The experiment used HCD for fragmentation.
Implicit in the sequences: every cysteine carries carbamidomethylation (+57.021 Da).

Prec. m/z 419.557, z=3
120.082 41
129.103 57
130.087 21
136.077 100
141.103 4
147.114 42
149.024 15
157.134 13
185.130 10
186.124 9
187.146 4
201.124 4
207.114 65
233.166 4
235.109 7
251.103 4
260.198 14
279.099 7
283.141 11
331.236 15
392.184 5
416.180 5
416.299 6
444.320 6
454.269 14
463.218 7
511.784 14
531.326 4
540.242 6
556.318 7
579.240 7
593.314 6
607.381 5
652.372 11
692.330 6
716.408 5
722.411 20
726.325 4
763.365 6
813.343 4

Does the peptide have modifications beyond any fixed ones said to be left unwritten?
No modifications to list.

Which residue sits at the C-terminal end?
It is lysine (K).

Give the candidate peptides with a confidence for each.
- AYDGKDYIALK (0.99)

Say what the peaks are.
y1-H2O (129.103), y1-NH3 (130.087), Y immonium (136.077), y1 (147.114), internal-IA-CO (157.134), internal-IA (185.130), internal-GK (186.124), a2 (207.114), b2 (235.109), internal-YD-CO (251.103), y2 (260.198), internal-YD (279.099), y3 (331.236), internal-DYI (392.184), internal-DGKD (416.180), y4 (444.320), y8 2+ (454.269), internal-DYIA (463.218), y9 2+ (511.784), y10 2+ (593.314), y5 (607.381), y6 (722.411), b7 (813.343)